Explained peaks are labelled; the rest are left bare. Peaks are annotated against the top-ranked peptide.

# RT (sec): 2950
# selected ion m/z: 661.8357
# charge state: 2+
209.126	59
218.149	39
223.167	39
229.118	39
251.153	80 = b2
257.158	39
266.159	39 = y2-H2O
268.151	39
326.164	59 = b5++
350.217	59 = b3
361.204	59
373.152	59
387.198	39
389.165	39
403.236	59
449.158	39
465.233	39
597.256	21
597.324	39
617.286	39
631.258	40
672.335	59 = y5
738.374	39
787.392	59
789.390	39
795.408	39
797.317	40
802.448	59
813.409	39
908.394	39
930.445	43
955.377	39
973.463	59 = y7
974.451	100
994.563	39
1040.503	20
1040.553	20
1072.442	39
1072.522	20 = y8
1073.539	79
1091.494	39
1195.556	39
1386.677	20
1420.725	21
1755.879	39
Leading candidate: IHVWDWTTHK
Certainty: very likely, 90%
Also possible: none found
PTMs: none; Elemental formula: C63H87N17O15; Mass error: +0.1 ppm; Measured neutral mass: 1321.657 Da

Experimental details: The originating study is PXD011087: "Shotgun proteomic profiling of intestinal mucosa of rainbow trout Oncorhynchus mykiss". The sample was taken from Oncorhynchus mykiss. The peptides result from digestion with trypsin. Analysis was carried out on TripleTOF 5600.